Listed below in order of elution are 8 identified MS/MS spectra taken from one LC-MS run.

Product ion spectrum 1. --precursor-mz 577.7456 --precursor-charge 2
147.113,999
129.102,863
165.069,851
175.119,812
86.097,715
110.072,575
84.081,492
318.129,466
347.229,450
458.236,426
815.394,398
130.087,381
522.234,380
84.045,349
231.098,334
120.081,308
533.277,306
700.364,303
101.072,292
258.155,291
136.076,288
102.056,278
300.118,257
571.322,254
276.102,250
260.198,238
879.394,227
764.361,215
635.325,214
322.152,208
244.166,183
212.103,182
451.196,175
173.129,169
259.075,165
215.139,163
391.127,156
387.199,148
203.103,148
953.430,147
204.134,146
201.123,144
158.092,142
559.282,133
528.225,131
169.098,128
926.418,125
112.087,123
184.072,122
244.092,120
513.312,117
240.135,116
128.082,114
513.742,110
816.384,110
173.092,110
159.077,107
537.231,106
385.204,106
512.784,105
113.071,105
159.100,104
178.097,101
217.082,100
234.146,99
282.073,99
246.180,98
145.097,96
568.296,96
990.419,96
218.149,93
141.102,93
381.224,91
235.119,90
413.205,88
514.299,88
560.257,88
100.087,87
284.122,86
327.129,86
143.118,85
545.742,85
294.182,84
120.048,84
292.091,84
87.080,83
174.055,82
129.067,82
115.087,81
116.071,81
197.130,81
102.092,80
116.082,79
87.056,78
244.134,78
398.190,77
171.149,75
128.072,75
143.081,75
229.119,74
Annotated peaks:
m/z 175.119: y1
m/z 322.152: y2
m/z 451.196: y3
m/z 522.234: y4
m/z 635.325: y5
m/z 764.361: y6
m/z 879.394: y7
m/z 276.102: b2
m/z 391.127: b3
m/z 158.092: y1-17
m/z 258.155: y2-64
m/z 387.199: y3-64
m/z 458.236: y4-64
m/z 571.322: y5-64
m/z 700.364: y6-64
m/z 815.394: y7-64
m/z 990.419: y8-17
m/z 212.103: b2-64
m/z 259.075: b2-17
m/z 327.129: b3-64
m/z 120.048: a1
m/z 545.742: p-64(2+)
m/z 84.045: E-18 immonium
m/z 86.097: L/I immonium
m/z 101.072: Q immonium
m/z 102.056: E immonium
m/z 112.087: R-17 immonium
Shortlist: {"M[Oxidation]QDELAEM[Oxidation]R": 0.99}

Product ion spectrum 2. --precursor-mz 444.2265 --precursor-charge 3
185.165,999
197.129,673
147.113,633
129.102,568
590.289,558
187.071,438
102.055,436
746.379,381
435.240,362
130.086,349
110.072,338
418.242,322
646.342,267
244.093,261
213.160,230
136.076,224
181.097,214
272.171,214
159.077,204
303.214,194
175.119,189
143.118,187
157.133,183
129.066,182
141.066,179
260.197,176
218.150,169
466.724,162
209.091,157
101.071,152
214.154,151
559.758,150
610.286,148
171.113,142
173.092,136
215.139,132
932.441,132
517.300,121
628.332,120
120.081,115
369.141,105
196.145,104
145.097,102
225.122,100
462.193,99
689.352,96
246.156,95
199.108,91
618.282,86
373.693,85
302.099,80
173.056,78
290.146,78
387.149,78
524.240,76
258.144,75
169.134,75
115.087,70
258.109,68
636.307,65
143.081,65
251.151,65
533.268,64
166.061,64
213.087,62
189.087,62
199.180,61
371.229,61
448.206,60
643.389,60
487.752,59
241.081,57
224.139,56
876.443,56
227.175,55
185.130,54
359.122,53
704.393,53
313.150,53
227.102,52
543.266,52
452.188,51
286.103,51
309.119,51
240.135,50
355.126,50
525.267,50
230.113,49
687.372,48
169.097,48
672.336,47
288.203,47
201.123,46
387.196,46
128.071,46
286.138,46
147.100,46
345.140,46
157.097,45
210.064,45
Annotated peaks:
m/z 147.113: y1
m/z 303.214: y2
m/z 418.242: y3
m/z 533.268: y4
m/z 590.289: y5
m/z 689.352: y6
m/z 746.379: y7
m/z 373.693: y7(2+)
m/z 932.441: y9
m/z 466.724: y9(2+)
m/z 524.240: y10(2+)
m/z 559.758: y11(2+)
m/z 213.160: b2
m/z 129.102: y1-18
m/z 130.086: y1-17
m/z 672.336: y6-17
m/z 185.165: a2
m/z 244.093: int(ADG)
m/z 286.138: int(VAD)
m/z 302.099: int(DGE)
m/z 359.122: int(DGEG)
m/z 387.149: int(VGDD)
m/z 102.055: E immonium
Shortlist: {"LVADGEGVGDDRK": 0.99}

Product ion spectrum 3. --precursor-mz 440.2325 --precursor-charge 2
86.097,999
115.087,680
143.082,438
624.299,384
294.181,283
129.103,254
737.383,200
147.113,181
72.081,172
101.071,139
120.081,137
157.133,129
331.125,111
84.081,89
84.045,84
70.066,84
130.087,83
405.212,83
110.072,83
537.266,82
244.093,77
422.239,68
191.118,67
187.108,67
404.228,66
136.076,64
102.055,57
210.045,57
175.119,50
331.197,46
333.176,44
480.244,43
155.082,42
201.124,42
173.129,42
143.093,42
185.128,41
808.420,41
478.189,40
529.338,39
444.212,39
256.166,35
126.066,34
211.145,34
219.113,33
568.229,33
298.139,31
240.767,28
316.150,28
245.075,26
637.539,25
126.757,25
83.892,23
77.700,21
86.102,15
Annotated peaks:
m/z 147.113: y1
m/z 294.181: y2
m/z 422.239: y3
m/z 537.266: y4
m/z 624.299: y5
m/z 737.383: y6
m/z 808.420: y7
m/z 143.082: b2
m/z 256.166: b3
m/z 129.103: y1-18
m/z 130.087: y1-17
m/z 404.228: y3-18
m/z 405.212: y3-17
m/z 115.087: a2
m/z 157.133: int(AL-28)
m/z 173.129: int(LS-28)
m/z 185.128: int(AL)
m/z 201.124: int(LS)
m/z 244.093: int(DQ)
m/z 298.139: int(LSD-18)
m/z 316.150: int(LSD)
m/z 331.125: int(SDQ)
m/z 444.212: int(LSDQ)
m/z 84.045: Q-17 immonium
m/z 84.081: K-17 immonium
m/z 86.097: L/I immonium
m/z 101.071: Q immonium
m/z 120.081: F immonium
Shortlist: {"AALSDQFK": 0.99}

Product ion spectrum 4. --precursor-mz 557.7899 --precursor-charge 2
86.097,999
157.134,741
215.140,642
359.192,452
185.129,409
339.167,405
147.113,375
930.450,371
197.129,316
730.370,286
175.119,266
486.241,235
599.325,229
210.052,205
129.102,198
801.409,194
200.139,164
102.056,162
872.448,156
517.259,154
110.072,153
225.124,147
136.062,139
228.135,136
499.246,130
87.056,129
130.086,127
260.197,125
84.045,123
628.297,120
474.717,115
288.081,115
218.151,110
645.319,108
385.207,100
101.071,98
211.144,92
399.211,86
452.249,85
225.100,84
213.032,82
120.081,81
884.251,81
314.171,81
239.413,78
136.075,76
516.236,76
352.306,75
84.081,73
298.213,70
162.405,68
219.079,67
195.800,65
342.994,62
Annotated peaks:
m/z 175.119: y1
m/z 399.211: y3
m/z 486.241: y4
m/z 599.325: y5
m/z 730.370: y6
m/z 801.409: y7
m/z 930.450: y8
m/z 185.129: b2
m/z 314.171: b3
m/z 385.207: b4
m/z 157.134: a2
m/z 225.100: int(SH)
m/z 84.045: E-18 immonium
m/z 86.097: L/I immonium
m/z 102.056: E immonium
m/z 110.072: H immonium
Shortlist: {"AIEAMISSHR": 0.99}

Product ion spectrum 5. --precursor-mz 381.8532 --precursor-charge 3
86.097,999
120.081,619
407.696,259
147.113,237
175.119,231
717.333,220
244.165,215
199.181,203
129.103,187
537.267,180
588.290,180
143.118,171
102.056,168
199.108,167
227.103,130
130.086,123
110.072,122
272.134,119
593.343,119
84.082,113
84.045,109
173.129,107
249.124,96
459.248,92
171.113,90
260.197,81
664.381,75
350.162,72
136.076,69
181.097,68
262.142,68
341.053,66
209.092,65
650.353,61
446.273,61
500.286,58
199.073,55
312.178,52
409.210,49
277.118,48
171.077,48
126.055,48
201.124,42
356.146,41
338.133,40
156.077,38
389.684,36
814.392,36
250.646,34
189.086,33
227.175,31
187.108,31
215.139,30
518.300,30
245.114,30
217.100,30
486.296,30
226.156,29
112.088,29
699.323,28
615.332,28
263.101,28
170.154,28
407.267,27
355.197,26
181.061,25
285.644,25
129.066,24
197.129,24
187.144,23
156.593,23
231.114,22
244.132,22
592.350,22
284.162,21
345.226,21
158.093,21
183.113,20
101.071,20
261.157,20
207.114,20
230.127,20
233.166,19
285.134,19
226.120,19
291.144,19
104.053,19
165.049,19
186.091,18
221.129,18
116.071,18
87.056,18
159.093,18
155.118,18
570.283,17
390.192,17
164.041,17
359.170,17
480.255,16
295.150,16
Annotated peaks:
m/z 175.119: y1
m/z 312.178: y2
m/z 156.593: y2(2+)
m/z 459.248: y3
m/z 230.127: y3(2+)
m/z 588.290: y4
m/z 717.333: y5
m/z 359.170: y5(2+)
m/z 814.392: y6
m/z 407.696: y6(2+)
m/z 272.134: y6(3+)
m/z 158.093: y1-17
m/z 295.150: y2-17
m/z 570.283: y4-18
m/z 285.644: y4-18(2+)
m/z 699.323: y5-18
m/z 350.162: y5-18(2+)
m/z 199.073: b2-18
m/z 409.210: b4-18
m/z 102.056: a1
m/z 189.086: a2
m/z 173.129: int(SL-28)
m/z 183.113: int(SL-18)
m/z 199.108: int(PE-28)
m/z 201.124: int(SL)
m/z 209.092: int(PE-18)
m/z 227.103: int(PE)
m/z 249.124: int(EF-28)
m/z 277.118: int(EF)
m/z 285.134: int(FH)
m/z 338.133: int(PEE-18)
m/z 356.146: int(PEE)
m/z 84.045: E-18 immonium
m/z 86.097: L/I immonium
m/z 110.072: H immonium
m/z 112.088: R-17 immonium
m/z 120.081: F immonium
Shortlist: {"ESLPEEFHR": 0.99}

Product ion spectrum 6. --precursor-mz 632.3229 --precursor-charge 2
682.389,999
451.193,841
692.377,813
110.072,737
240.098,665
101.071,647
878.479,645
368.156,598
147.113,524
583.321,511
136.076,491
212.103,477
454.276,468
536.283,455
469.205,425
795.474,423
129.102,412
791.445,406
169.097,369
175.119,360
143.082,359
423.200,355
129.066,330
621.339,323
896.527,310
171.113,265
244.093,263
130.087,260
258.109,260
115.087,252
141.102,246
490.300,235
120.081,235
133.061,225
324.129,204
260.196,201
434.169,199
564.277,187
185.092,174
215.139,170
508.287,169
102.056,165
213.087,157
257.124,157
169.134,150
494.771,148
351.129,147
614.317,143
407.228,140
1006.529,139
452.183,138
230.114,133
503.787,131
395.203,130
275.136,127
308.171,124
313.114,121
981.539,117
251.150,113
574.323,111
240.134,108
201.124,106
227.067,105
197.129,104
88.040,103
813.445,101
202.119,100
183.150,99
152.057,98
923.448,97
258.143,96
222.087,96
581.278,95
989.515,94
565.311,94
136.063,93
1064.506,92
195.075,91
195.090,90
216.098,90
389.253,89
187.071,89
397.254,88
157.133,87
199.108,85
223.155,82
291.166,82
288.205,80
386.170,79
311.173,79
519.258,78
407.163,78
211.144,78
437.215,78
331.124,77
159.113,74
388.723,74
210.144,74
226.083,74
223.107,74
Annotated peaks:
m/z 175.119: y1
m/z 288.205: y2
m/z 389.253: y3
m/z 490.300: y4
m/z 621.339: y5
m/z 692.377: y6
m/z 791.445: y7
m/z 878.479: y8
m/z 1006.529: y9
m/z 143.082: b2
m/z 258.109: b3
m/z 386.170: b4
m/z 989.515: y9-17
m/z 494.771: y9-18(2+)
m/z 240.098: b3-18
m/z 368.156: b4-18
m/z 115.087: a2
m/z 230.114: a3
m/z 240.134: int(SVA-18)
m/z 258.143: int(SVA)
m/z 313.114: int(DQS-18)
m/z 331.124: int(DQS)
m/z 88.040: D immonium
m/z 101.071: Q immonium
Shortlist: {"AADQSVAMTTIR": 0.99}

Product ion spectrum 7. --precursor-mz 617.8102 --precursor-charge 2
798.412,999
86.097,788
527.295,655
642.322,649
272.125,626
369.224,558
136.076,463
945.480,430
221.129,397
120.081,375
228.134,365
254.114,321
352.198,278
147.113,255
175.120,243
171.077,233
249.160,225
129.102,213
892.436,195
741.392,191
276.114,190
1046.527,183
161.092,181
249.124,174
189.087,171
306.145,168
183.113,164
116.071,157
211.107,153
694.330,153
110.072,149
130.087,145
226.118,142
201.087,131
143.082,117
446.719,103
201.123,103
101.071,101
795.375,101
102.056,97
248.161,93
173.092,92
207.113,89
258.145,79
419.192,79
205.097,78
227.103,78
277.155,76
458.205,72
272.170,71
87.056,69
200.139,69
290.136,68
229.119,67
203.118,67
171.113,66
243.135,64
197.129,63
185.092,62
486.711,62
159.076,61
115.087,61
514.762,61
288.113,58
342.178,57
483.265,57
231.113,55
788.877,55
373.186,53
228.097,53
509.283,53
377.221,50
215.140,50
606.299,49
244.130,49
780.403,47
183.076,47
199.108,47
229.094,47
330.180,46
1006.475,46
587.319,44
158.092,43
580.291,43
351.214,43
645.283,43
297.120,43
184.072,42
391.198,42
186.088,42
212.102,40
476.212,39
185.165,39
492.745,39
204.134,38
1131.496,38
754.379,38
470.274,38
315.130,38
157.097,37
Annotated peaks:
m/z 175.120: y1
m/z 272.170: y2
m/z 369.224: y3
m/z 470.274: y4
m/z 527.295: y5
m/z 642.322: y6
m/z 741.392: y7
m/z 798.412: y8
m/z 945.480: y9
m/z 1046.527: y10
m/z 189.087: b2
m/z 290.136: b3
m/z 158.092: y1-17
m/z 351.214: y3-18
m/z 352.198: y3-17
m/z 509.283: y5-18
m/z 780.403: y8-18
m/z 391.198: y8-17(2+)
m/z 514.762: y10-18(2+)
m/z 171.077: b2-18
m/z 272.125: b3-18
m/z 419.192: b4-18
m/z 476.212: b5-18
m/z 161.092: a2
m/z 129.102: int(GV-28)
m/z 157.097: int(GV)
m/z 159.076: int(GT)
m/z 171.113: int(TP-28)
m/z 199.108: int(TP)
m/z 205.097: int(FG)
m/z 221.129: int(TF-28)
m/z 231.113: int(TF-18)
m/z 249.124: int(TF)
m/z 306.145: int(TFG)
m/z 120.081: F immonium
Shortlist: {"STTFGVDGTPPR": 0.99}

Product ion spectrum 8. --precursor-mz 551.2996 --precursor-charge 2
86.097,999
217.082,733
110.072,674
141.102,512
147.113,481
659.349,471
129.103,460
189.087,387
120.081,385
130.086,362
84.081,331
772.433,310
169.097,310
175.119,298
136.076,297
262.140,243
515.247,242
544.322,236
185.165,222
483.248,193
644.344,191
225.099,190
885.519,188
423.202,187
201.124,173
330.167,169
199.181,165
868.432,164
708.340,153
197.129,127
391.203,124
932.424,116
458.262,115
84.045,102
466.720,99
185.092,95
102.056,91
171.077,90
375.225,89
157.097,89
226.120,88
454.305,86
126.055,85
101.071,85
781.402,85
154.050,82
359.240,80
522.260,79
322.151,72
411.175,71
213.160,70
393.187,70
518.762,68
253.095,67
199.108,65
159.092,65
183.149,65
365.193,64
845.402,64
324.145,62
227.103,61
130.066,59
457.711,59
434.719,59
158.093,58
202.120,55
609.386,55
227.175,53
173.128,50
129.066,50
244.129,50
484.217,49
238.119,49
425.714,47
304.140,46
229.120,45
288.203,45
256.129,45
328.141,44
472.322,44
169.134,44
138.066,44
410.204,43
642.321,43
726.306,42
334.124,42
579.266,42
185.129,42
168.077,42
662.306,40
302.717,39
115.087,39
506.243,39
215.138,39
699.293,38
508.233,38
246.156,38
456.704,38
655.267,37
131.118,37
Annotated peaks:
m/z 175.119: y1
m/z 288.203: y2
m/z 359.240: y3
m/z 544.322: y5
m/z 659.349: y6
m/z 772.433: y7
m/z 885.519: y8
m/z 217.082: b2
m/z 330.167: b3
m/z 158.093: y1-17
m/z 642.321: y6-17
m/z 189.087: a2
m/z 84.045: E-18 immonium
m/z 86.097: L/I immonium
m/z 102.056: E immonium
Shortlist: {"SELIDNAAIR": 0.99}

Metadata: Species listed for the study: Caenorhabditis elegans and Homo sapiens. Enzymatic digestion was performed using trypsin. The spectra come from Q Exactive HF, and fragmentation was by HCD.